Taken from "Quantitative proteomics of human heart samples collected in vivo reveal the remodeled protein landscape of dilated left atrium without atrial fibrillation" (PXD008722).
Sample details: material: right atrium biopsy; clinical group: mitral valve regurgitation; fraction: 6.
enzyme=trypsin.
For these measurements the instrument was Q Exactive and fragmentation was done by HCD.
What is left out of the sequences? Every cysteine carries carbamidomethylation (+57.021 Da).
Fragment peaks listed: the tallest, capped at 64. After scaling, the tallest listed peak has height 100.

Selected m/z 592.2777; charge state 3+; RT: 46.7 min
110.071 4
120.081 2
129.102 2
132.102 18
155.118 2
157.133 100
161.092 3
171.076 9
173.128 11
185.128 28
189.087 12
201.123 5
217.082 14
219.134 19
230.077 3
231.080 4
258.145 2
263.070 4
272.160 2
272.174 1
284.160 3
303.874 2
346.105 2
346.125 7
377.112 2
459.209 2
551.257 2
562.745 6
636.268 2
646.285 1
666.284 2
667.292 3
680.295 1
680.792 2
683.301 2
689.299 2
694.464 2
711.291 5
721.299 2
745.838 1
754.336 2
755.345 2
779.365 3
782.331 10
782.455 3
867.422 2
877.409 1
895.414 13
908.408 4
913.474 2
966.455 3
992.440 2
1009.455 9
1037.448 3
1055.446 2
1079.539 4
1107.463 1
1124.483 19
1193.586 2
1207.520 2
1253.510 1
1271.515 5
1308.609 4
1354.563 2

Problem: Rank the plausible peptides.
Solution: AISEELDHALNDM[Oxidation]TSI
Estimated confidence: 0.99

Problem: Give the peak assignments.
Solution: 110.071 is imm H, 132.102 is y(1), 157.133 is a(2), 161.092 is TS-CO internal, 171.076 is TS-H2O internal, 185.128 is b(2), 189.087 is TS internal, 201.123 is y(2)-H2O, 217.082 is SE internal, 219.134 is y(2), 230.077 is ND internal, 263.070 is DM[Oxidation] internal, 272.160 is b(3), 346.125 is SEE internal, 377.112 is NDM[Oxidation] internal, 459.209 is ISEE internal, 646.285 is b(12)-NH3²⁺, 867.422 is a(8), 877.409 is b(8)-H2O, 895.414 is b(8), 966.455 is b(9), 1079.539 is b(10), 1193.586 is b(11), 1308.609 is b(12)